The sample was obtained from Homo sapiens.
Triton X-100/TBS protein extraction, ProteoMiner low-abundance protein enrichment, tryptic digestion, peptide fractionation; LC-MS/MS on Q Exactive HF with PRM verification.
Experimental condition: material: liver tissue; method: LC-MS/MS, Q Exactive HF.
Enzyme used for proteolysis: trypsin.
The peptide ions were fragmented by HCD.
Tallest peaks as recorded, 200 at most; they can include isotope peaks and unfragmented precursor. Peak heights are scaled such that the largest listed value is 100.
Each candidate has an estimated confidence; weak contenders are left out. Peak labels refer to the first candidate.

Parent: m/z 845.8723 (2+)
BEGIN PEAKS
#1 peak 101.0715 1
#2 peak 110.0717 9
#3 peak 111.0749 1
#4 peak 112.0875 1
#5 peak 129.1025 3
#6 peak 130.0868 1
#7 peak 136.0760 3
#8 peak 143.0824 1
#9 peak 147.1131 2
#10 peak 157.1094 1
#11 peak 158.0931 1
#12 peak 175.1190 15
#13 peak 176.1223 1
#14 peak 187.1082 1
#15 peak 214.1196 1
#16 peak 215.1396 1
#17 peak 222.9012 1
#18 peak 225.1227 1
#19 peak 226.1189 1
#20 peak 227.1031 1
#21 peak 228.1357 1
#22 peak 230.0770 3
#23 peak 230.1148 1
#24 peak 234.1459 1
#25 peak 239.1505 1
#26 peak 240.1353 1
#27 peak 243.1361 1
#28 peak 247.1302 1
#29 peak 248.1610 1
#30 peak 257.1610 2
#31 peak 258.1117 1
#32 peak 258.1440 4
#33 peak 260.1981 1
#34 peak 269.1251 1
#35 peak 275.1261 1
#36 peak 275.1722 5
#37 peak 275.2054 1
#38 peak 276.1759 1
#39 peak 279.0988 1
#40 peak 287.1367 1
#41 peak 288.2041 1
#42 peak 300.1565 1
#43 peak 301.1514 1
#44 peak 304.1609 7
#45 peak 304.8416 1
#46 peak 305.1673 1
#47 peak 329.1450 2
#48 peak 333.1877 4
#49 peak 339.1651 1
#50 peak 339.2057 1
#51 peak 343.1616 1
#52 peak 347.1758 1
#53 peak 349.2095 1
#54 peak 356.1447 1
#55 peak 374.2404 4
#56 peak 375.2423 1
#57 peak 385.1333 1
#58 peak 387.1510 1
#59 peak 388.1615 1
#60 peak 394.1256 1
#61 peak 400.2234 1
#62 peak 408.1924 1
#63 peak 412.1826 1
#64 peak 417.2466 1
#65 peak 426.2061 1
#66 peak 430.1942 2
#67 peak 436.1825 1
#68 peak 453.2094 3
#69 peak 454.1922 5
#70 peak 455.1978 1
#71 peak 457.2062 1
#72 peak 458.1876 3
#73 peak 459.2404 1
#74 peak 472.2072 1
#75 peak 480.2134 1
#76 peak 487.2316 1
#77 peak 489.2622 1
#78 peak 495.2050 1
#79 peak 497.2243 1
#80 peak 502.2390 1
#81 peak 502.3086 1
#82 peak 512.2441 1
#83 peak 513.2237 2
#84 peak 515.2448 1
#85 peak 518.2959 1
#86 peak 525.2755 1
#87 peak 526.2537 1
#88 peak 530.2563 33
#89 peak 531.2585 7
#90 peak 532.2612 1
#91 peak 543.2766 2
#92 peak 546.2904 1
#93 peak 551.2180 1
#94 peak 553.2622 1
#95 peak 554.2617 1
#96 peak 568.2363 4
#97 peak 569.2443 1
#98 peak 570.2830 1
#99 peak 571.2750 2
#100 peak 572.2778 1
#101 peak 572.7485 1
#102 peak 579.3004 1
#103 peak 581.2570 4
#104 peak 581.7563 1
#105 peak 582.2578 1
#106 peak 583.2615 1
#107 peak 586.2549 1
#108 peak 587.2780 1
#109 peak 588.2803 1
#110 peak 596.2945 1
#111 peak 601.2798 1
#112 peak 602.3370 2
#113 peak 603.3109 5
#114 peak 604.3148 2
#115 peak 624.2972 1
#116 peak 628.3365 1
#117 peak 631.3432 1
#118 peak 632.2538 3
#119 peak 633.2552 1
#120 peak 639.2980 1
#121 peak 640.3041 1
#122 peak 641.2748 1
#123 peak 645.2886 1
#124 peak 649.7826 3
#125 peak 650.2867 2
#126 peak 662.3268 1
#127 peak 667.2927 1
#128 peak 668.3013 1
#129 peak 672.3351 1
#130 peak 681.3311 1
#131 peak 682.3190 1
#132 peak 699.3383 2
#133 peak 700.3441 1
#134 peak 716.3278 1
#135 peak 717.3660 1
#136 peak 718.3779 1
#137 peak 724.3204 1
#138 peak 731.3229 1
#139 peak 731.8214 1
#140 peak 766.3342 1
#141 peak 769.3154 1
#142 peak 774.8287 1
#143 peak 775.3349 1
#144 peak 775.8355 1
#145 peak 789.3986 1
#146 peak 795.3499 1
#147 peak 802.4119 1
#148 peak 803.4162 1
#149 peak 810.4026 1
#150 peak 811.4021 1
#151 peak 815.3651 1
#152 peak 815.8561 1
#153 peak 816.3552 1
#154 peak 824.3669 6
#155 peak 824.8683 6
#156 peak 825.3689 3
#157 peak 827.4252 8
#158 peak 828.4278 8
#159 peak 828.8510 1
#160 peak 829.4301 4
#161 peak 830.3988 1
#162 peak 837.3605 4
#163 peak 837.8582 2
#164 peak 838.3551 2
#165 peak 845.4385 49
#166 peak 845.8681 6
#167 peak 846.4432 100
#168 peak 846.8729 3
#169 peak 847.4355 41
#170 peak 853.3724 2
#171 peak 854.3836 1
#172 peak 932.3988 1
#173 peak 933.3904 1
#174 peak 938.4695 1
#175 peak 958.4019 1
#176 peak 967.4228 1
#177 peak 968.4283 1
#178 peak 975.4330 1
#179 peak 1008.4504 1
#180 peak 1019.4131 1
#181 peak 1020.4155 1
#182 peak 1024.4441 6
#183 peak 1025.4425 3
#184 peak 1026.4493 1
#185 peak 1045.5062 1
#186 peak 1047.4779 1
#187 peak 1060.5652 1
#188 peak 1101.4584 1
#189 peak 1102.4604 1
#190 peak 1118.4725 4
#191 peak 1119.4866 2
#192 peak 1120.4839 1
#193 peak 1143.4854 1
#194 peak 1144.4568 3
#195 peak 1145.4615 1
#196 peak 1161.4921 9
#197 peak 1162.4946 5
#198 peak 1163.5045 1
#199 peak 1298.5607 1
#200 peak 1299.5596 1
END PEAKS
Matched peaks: 175.1190 = y1 +R, 304.1609 = y2 +E, 530.2563 = y4 +PE, 645.2886 = y5 +D, 716.3278 = y6 +A, 853.3724 = y7 +H, 967.4228 = y8 +N, 1024.4441 = y9 +G, 581.2570 = y10^2 +H, 1298.5607 = y11 +H, 649.7826 = y11^2, 731.3229 = y12^2 +Y, 774.8287 = y13^2 +S, 143.0824 = b1 +[+43.0058]-V, 230.1148 = b2 +S, 667.2927 = b5 +YHH, 724.3204 = b6 +G, 975.4330 = b8 +NH, 1161.4921 = b10 +AD, 157.1094 = y1-H2O, 158.0931 = y1-NH3, 287.1367 = y2-NH3, 512.2441 = y4-H2O, 513.2237 = y4-NH3, 572.7485 = y10-NH3^2, 641.2748 = y11-NH3^2, 766.3342 = y13-NH3^2, 958.4019 = b8-NH3, 1143.4854 = b10-H2O, 1144.4568 = b10-NH3, 639.2980 = a5, 837.3605 = precursor-NH3^2, 845.8681 = precursor^2, 227.1031 = internal PE, 247.1302 = internal HH-CO, 275.1261 = internal HH, 356.1447 = internal PEE, 388.1615 = internal SYH, 110.0717 = H immonium, 112.0875 = R-NH3 immonium, 136.0760 = Y immonium, 111.0749 = H immonium+i, 176.1223 = y1+i, 305.1673 = y2+i, 531.2585 = y4+i, 532.2612 = y4+2i, 581.7563 = y10^2+i, 582.2578 = y10^2+2i, 640.3041 = a5+i, 650.2867 = y11^2+i, 668.3013 = b5+i, 775.3349 = y13^2+i, 775.8355 = y13^2+2i, 837.8582 = precursor-NH3^2+i, 838.3551 = precursor-NH3^2+2i, 854.3836 = y7+i, 968.4283 = y8+i, 1025.4425 = y9+i, 1026.4493 = y9+2i, 1145.4615 = b10-NH3+i, 1162.4946 = b10+i, 1163.5045 = b10+2i, 1299.5596 = y11+i
Assignment: [+43.0058]-VSYHHGNHADPEER
Conf.: almost certain, 99%
Lower-ranked matches: nothing close
Modifications: carbamylation on the N-terminus
Theoretical neutral mass: 1689.7244 Da
Precursor mass error: +3.3 ppm
Share of listed intensity explained: 30%
From protein: Peroxisomal sarcosine oxidase (PIPOX, Q9P0Z9)
Position in protein: 270-283
Protein's organism: Homo sapiens
Observed mass: 1689.730 Da